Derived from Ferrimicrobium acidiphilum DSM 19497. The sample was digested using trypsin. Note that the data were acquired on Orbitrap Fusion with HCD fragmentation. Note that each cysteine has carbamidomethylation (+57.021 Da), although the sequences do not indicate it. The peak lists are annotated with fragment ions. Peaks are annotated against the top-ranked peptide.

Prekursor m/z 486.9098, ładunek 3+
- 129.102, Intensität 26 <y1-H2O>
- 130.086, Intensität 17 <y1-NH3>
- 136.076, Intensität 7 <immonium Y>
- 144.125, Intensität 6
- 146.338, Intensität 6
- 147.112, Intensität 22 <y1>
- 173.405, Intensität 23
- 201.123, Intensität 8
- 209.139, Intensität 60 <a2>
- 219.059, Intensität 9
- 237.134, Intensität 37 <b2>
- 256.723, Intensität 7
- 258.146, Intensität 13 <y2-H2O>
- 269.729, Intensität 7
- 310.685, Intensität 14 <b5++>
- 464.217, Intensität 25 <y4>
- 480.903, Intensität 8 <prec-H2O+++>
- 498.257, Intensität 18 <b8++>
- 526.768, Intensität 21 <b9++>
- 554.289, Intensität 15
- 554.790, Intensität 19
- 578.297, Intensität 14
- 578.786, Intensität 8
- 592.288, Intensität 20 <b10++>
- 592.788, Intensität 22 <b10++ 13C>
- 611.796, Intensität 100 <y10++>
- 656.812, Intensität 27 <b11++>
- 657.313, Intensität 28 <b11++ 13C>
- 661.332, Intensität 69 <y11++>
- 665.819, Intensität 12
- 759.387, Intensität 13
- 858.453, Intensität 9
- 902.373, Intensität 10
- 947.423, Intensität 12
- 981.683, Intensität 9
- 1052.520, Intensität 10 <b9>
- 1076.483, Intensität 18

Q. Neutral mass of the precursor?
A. Neutral mass = 3 × (m/z − 1.00728) = 1457.708 Da.

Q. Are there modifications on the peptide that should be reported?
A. No, nothing to report.

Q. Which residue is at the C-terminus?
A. Lysine, K.

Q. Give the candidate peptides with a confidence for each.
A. HVLNRYPDGMEK (99%)

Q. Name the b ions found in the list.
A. b2, b5, b8, b9, b10 and b11.

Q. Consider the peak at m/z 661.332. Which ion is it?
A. Peak m/z 661.332 -> y11++: the last 11 residues (VLNRYPDGMEK), charge 2+.